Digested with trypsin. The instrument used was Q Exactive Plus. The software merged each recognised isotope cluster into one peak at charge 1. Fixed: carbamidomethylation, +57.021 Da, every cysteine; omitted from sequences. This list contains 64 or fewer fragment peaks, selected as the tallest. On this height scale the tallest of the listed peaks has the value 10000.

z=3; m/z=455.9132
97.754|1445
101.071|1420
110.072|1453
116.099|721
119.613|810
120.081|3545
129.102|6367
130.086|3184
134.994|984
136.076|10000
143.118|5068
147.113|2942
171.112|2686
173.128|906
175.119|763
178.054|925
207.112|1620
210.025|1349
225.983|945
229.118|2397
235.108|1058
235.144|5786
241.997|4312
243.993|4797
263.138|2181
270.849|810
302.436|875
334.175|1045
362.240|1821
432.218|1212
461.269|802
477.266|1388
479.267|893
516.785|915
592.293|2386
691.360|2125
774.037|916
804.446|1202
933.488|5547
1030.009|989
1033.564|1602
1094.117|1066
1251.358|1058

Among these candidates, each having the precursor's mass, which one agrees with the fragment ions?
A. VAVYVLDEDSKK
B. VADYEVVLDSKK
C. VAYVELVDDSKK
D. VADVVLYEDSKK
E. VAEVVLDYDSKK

C = VAYVELVDDSKK. b and y ions matched to peaks: 5 for A, 4 for B, 10 for C, 4 for D and 4 for E.

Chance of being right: 99%
Assignments: 129.102 y1-H2O, 130.086 y1-NH3, 136.076 imm. Y, 143.118 a2, 147.113 y1, 171.112 b2, 207.112 internal AY-CO, 229.118 internal VE, 235.108 internal AY, 235.144 internal YV-CO, 263.138 internal YV, 334.175 b3, 362.240 y3, 477.266 y4, 516.785 y9²⁺, 592.293 y5, 691.360 y6, 804.446 y7, 933.488 y8